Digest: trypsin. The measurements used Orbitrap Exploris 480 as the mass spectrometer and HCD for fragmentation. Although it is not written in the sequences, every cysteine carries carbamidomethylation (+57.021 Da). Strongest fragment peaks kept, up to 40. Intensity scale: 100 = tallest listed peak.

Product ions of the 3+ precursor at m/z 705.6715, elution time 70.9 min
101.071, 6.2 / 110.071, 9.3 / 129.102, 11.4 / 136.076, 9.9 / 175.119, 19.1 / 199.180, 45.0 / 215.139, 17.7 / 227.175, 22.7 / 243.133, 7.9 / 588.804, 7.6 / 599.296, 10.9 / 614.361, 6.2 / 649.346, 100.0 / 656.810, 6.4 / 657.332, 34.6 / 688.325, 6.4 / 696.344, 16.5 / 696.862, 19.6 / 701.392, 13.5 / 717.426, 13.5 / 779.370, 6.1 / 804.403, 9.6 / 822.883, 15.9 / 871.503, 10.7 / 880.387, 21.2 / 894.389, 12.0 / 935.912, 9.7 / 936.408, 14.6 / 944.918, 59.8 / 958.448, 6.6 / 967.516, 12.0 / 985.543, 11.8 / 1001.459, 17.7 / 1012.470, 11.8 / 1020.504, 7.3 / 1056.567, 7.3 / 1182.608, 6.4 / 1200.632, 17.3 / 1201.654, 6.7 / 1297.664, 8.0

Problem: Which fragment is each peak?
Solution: 175.119 (y1 +R) | 588.804 (y9++) | 657.332 (y10++ +H) | 779.370 (y12++ +ED) | 822.883 (y13++ +S) | 944.918 (y15++ +ED) | 1001.459 (y16++ +L) | 227.175 (b2 +IL) | 935.912 (y15-H2O++) | 936.408 (y15-NH3++) | 199.180 (a2) | 215.139 (internal-LE-CO) | 243.133 (internal-LE) | 110.071 (H immonium) | 136.076 (Y immonium)

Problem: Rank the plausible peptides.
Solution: ILEDSEDHPDVEELYRR
Confidence: almost certain, 99%